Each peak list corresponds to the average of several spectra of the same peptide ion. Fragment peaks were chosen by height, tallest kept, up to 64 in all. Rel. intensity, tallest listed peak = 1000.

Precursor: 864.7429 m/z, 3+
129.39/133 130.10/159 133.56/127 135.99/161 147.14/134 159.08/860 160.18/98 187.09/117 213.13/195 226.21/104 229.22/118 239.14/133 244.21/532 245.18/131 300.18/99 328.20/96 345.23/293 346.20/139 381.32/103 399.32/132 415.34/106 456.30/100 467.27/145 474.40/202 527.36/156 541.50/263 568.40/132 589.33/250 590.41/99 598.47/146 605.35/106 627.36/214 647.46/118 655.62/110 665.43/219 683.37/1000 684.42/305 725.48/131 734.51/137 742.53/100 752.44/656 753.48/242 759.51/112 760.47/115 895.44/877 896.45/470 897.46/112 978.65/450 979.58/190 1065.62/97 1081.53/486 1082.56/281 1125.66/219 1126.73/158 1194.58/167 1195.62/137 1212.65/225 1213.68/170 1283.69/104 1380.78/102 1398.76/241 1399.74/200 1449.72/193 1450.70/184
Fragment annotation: 147.14 = y1, 244.21 = y2, 345.23 = y3, 474.40 = y4, 589.33 = y5, 752.44 = y6, 978.65 = y8, 1125.66 = y9, 1212.65 = y10, 1283.69 = y11, 1398.76 = y12, 239.14 = b2, 467.27 = b4, 568.40 = b5, 683.37 = b6, 895.44 = b8, 1081.53 = b9, 541.50 = b9(2+), 1194.58 = b10, 655.62 = b11(2+), 734.51 = b13(2+), 130.10 = y1-NH3, 226.21 = y2-H2O, 456.30 = y4-H2O, 665.43 = b6-H2O, 1449.72 = b13-H2O, 725.48 = b13-H2O(2+), 1380.78 = b12 or y12-H2O, 159.08 = imm(W), 590.41 = y5 13C, 684.42 = b6 13C, 753.48 = y6 13C, 896.45 = b8 13C, 979.58 = y8 13C, 1082.56 = b9 13C, 1126.73 = y9 13C, 1213.68 = y10 13C, 1399.74 = y12 13C, 1450.70 = b13-H2O 13C
Ranked matches:
- HTDLTDPDWLDASFLLYDETPK (confidence 0.99)
Chemical formula: C118H170N26O40
Matched intensity: 78%
Backbone bonds with an ion: 17 of 21
Residues the ladder does not order: H1-T2, D3-L4, P7-D8

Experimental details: The sample was taken from Zea mays. Fragmentation by HCD. MS2 resolution: low (0.5 m/z tolerance).